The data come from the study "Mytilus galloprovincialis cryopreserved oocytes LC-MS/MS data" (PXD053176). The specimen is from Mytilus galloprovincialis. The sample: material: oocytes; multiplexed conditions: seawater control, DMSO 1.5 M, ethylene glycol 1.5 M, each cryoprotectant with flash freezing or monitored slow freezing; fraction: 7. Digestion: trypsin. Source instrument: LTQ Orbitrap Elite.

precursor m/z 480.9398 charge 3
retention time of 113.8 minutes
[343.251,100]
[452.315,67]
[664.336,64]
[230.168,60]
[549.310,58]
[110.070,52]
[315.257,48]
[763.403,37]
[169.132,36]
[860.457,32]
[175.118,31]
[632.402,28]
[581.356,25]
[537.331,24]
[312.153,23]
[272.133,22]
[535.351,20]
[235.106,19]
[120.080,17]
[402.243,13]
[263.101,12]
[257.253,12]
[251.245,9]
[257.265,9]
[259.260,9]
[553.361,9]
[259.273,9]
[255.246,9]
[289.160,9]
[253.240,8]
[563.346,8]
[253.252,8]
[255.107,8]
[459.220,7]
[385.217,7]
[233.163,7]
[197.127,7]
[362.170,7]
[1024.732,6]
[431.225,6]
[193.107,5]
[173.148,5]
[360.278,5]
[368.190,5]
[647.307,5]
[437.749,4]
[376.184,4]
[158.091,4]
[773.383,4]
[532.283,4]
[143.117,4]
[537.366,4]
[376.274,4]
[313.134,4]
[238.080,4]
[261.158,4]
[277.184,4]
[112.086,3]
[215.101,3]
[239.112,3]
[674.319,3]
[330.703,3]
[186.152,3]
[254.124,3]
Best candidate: [TMT6plex]-LHTPVDFLNR
Conf.: 99%
Also possible: none found
Mods: a TMT 6/10/11-plex tag on the N-terminus | Theoretical neutral mass: 1439.8088 Da | Mass error: -7.8 ppm | Cleavages seen: 8 of 9 | Source protein: Methyltransferase type 11 domain-containing protein (MGAL_10B049670, A0A8B6H7Z8) | Location: 200-209 | Order taken from the database: H2-T3
Ion assignments: {"175.118": "y1 +R", "289.160": "y2 +N", "402.243": "y3 +L", "549.310": "y4 +F", "664.336": "y5 +D", "763.403": "y6 +V", "860.457": "y7 +P", "343.251": "b1 +[TMT6plex]-L", "581.356": "b3 +HT", "158.091": "y1-NH3", "272.133": "y2-NH3", "385.217": "y3-NH3", "532.283": "y4-NH3", "647.307": "y5-NH3", "563.346": "b3-H2O", "330.703": "b4-H2O²⁺", "437.749": "b6-H2O²⁺", "315.257": "a1", "452.315": "a2", "553.361": "a3", "169.132": "int(PV-CO)", "197.127": "int(PV)", "215.101": "int(VD)", "233.163": "int(FL-CO)", "235.106": "int(DF-CO)", "239.112": "int(HT)", "261.158": "int(FL)", "263.101": "int(DF)", "312.153": "int(PVD)", "362.170": "int(VDF)", "376.184": "int(DFL)", "459.220": "int(PVDF)", "110.070": "imm(H)", "112.086": "imm(R-NH3)", "120.080": "imm(F)", "230.168": "tag ion"}